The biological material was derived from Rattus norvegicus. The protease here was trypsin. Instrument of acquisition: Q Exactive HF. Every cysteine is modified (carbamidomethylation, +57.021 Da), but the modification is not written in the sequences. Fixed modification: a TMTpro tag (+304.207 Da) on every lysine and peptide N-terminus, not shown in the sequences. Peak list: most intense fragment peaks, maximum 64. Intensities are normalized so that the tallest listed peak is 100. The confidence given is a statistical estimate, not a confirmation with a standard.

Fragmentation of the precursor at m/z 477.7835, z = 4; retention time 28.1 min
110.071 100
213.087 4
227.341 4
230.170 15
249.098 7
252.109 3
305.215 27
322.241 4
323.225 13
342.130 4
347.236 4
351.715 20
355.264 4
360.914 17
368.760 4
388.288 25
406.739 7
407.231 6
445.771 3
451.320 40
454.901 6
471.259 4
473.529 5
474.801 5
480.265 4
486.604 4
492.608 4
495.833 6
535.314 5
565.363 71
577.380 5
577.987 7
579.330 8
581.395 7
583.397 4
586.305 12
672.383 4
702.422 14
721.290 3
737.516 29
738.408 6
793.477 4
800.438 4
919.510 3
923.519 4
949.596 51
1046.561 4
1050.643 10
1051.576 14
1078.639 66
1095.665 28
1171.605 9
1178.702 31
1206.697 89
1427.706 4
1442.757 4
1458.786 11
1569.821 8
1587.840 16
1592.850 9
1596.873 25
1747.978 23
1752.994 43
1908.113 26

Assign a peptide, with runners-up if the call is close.
KPDEQHNK, 99%

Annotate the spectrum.
110.071 -> imm. H; 1206.697 -> b5; 565.363 -> y2; 1078.639 -> b4; 949.596 -> b3; 451.320 -> y1; 1178.702 -> a5; 737.516 -> b1; 305.215 -> tag ion; 1908.113 -> precursor; 351.715 -> y3++; 702.422 -> y3; 586.305 -> y7++; 1050.643 -> a4; 1171.605 -> y7; 407.231 -> y4-NH3++; 473.529 -> precursor-NH3++++; 471.259 -> y5-H2O++; 672.383 -> b6++; 213.087 -> internal-PD; 342.130 -> internal-PDE; 480.265 -> y5++; 486.604 -> b7+++; 252.109 -> internal-HN; 721.290 -> internal-PDEQHN

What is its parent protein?
AKT-interacting protein (Aktip, Q5FVH4), residues 258 to 265.

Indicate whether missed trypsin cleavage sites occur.
No missed cleavages.

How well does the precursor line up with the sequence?
The m/z should be 477.7834 in theory, so the error is +0.1 ppm.

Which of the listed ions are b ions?
b1, b3, b4, b5, b6 and b7.